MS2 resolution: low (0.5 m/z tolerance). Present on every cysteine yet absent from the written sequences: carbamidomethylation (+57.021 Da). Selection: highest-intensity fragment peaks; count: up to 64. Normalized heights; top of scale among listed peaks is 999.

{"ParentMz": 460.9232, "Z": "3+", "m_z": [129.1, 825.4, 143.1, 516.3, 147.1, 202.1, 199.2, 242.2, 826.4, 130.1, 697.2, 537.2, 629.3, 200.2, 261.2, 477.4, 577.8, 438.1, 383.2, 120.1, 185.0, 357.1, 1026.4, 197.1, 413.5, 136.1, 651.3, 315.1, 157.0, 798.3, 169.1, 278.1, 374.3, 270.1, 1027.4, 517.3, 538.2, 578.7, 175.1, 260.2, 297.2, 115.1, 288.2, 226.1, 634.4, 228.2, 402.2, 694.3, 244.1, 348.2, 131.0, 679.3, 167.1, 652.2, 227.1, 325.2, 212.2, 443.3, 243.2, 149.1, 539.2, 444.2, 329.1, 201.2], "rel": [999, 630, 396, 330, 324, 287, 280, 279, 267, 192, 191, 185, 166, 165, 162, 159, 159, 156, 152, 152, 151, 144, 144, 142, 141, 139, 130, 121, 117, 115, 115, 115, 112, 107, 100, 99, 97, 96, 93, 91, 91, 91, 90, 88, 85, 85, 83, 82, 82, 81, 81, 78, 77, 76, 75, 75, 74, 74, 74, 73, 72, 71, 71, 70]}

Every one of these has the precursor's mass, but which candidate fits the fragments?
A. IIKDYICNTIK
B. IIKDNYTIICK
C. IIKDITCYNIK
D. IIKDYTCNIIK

(C)

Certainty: 99%
Fragment annotation: 129.1 is y1-H2O | 136.1 is imm Y | 147.1 is y1 | 199.2 is a2 | 242.2 is y2-H2O | 260.2 is y2 | 357.1 is y3-NH3 | 374.3 is y3 | 537.2 is y4 | 577.8 is y9++ | 634.4 is y10++ | 697.2 is y5 | 798.3 is y6 | 1026.4 is y8 | 1027.4 is y8 13C